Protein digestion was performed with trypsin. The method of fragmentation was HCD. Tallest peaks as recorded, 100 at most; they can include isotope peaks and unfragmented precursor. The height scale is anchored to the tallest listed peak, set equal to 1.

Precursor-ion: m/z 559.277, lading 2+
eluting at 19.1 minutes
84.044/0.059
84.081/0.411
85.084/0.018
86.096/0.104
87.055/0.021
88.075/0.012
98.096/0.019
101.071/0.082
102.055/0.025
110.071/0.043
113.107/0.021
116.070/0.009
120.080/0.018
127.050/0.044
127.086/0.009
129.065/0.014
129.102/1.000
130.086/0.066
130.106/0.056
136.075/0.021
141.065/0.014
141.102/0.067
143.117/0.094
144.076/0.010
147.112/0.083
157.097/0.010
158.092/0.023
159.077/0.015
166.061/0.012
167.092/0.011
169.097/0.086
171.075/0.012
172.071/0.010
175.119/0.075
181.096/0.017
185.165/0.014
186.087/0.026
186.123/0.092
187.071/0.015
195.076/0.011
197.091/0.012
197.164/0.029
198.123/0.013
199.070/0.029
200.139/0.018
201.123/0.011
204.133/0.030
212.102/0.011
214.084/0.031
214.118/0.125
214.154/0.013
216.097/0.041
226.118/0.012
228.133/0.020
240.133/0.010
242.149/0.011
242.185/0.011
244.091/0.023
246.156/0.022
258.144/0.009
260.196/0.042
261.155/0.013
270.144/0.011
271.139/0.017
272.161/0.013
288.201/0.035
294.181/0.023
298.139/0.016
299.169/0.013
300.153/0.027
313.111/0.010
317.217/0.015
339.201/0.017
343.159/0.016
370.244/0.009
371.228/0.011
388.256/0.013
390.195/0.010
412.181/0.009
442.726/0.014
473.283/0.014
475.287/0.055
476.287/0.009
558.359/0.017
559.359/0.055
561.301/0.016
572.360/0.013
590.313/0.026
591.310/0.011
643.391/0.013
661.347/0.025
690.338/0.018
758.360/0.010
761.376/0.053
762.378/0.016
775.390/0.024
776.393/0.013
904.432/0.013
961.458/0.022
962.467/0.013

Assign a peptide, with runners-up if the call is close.
(+57.02)-VGENADSQIK
Chance of being right: 0.90

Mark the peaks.
y1 (147.112); y2 (260.196); y3 (388.256); y4 (475.287); y5 (590.313); y6 (661.347); y7 (775.390); y8 (904.432); y9 (961.458); b1 (157.097); b2 (214.118); b3 (343.159); y1-NH3 (130.086); y2-H2O (242.185); y3-H2O (370.244); y3-NH3 (371.228); y7-NH3 (758.360); a1 (129.102); a2 (186.123); internal NA-CO (158.092); internal GE-CO (159.077); internal NA (186.087); internal GE (187.071); internal QI-CO (214.154); internal SQ (216.097); internal QI (242.149); internal EN (244.091); imm. E-H2O (84.044); imm. K-NH3 (84.081); imm. L/I (86.096); imm. N (87.055); imm. Q (101.071); imm. E (102.055); imm. K-NH3 13C (85.084); a1 13C (130.106); y4 13C (476.287); y7 13C (776.393); y9 13C (962.467)